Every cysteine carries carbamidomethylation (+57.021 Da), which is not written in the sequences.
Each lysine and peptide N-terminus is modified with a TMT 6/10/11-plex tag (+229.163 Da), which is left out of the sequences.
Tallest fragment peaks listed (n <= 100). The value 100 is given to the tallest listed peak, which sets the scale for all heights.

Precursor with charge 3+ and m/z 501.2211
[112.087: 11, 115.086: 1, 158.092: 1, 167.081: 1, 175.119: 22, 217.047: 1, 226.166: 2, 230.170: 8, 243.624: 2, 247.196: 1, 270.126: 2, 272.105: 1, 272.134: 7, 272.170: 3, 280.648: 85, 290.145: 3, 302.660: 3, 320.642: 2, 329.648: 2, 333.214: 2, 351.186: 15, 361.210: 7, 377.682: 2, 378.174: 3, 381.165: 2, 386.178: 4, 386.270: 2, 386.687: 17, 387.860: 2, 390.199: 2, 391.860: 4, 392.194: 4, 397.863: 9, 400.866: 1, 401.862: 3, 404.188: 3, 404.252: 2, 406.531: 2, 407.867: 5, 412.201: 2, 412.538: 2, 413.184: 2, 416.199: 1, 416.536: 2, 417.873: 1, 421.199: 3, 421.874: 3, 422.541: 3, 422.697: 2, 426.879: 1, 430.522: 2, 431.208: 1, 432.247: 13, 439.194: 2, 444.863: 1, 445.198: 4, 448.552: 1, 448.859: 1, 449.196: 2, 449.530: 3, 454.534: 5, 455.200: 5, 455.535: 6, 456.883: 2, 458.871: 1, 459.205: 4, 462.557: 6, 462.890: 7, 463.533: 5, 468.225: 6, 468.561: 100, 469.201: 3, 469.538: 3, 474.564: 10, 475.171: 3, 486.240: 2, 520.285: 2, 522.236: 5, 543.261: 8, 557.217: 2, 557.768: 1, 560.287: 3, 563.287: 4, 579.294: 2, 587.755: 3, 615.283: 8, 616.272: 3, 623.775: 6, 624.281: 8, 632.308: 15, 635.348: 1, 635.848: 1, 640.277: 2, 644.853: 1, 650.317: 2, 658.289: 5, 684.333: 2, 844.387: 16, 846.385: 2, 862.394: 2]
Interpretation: MAMS(+79.97)PDGGRDR
Certainty: 99%
Modified residues: phosphorylation on S4; Chemical formula: C53[13C]4H98N18[15N]O22PS2; Precursor error: -0.2 ppm; Bonds covered: 7 of 10; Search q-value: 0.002; Protein: Zinc finger CCCH domain-containing protein 18 (zc3h18, Q1LUE5); Protein positions: 1037-1047; Species: Danio rerio; Precursor neutral mass: 1500.641 Da
Assigned peaks:
p-H3PO4^3: 468.561
y5^2: 280.648
y1: 175.119
y7^2: 386.687
b6-H3PO4: 844.387
b4-H3PO4: 632.308
b2: 432.247
Imm-R-NH3: 112.087
intact tag: 230.170
b10-H3PO4^2: 615.283
y5-NH3: 543.261
b1: 361.210
y2-H2O: 272.134
y6-NH3: 658.289
y10-H3PO4^2: 522.236
b3: 563.287
internal DGGR: 386.178
y7-NH3^2: 378.174
y5: 560.287
y8-H3PO4^2: 421.199
y2: 290.145
y6-NH3^2: 329.648
y7-H2O^2: 377.682
a2: 404.252
a1: 333.214
y4-NH3: 486.240
y4-NH3^2: 243.624
y1-NH3: 158.092
b9-H3PO4^2: 557.768

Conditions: Biological source: Danio rerio. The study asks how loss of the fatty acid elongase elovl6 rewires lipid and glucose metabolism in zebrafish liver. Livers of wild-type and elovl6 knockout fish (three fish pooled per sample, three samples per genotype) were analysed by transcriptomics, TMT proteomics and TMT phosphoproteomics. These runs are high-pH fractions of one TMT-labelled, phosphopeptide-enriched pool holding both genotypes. Sample details: material: liver; extract: IMAC phosphopeptide enrichment; tmt mix: wild type and elovl6 knockout livers. For digestion, trypsin was used. Fragmentation was carried out by HCD, with Q Exactive Plus as the instrument.